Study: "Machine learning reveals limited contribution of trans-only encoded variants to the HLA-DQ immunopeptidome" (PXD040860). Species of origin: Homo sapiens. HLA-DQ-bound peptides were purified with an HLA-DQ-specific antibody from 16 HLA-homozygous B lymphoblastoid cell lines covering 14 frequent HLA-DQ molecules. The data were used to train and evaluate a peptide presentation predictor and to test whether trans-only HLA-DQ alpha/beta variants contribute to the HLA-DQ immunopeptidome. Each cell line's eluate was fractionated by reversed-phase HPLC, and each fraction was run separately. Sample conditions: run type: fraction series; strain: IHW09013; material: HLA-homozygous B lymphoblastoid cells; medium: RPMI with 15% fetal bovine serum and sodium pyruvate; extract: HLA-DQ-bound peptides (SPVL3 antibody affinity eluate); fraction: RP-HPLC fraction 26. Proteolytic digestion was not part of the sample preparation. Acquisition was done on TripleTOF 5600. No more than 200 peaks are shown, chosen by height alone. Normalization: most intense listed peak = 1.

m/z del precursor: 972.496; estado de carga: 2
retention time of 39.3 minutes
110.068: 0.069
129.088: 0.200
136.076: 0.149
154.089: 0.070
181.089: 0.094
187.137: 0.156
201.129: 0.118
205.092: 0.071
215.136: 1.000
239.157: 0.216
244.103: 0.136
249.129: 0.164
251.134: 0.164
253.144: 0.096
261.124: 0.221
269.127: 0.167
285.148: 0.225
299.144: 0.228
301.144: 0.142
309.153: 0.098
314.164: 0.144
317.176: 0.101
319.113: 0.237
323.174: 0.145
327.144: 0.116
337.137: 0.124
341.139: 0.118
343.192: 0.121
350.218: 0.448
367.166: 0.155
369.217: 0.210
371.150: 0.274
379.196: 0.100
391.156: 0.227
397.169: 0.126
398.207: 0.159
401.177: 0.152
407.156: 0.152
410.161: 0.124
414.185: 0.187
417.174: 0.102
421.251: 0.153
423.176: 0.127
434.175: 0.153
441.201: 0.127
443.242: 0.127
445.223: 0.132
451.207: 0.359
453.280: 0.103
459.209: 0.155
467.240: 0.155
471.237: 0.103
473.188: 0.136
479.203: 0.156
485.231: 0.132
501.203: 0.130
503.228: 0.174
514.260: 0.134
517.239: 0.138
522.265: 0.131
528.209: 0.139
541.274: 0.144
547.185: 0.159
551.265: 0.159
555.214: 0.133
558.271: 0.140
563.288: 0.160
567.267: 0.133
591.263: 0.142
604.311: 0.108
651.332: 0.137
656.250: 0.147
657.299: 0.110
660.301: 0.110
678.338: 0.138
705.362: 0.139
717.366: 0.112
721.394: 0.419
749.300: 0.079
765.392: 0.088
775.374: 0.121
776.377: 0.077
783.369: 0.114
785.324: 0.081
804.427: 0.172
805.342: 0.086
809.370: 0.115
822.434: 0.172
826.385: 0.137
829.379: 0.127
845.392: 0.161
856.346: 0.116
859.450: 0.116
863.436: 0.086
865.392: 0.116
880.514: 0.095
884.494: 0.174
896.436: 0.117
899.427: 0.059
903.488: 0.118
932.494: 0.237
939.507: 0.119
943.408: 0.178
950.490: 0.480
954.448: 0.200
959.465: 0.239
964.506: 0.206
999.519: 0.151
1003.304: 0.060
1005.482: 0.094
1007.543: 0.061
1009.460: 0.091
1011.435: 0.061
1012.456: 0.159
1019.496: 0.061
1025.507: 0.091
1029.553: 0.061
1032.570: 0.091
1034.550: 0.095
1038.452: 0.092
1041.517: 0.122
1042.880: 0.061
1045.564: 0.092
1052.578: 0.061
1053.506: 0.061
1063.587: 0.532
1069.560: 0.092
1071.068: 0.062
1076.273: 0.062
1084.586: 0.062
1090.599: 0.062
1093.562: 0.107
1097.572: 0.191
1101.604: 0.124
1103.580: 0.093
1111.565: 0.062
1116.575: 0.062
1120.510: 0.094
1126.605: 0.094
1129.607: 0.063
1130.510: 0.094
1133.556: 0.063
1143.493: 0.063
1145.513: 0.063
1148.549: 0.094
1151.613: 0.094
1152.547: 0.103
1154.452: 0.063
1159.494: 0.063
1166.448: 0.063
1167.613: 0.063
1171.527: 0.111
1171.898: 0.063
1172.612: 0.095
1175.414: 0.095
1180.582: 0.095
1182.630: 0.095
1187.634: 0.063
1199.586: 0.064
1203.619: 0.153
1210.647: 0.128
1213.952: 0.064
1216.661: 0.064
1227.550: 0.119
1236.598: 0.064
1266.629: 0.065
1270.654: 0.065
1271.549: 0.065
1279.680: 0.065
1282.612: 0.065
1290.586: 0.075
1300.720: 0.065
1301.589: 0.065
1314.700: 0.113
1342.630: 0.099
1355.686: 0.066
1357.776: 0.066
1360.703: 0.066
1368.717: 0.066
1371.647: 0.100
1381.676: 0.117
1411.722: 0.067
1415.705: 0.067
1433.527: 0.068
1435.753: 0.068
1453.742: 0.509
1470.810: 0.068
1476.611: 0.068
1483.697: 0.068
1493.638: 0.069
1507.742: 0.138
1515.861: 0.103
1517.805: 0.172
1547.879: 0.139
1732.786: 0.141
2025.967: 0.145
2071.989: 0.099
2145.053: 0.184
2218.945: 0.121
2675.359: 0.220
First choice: VHIIEETQLFQDFEPV
Posterior probability: 0.99
Chemical formula: C90H134N20O28
Theoretical neutral mass: 1942.9676 Da
Share of listed intensity explained: 19%
Cleavages seen: 8 of 15
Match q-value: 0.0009
Species: Homo sapiens
Order not shown by the fragments: V1-I3, I4-E6, Q11-D12, F13-E14, P15-V16
Fragment ions:
m/z 215.136: y2
m/z 1063.587: b9
m/z 1453.742: b12
m/z 950.490: b8
m/z 350.218: b3
m/z 721.394: b6
m/z 932.494: b8-H2O
m/z 391.156: int(FQD)
m/z 822.434: b7
m/z 804.427: b7-H2O
m/z 467.240: b8-NH3++
m/z 1210.647: b10
m/z 343.192: int(TQL)
m/z 865.392: b14++
m/z 1045.564: b9-H2O
m/z 1435.753: b12-H2O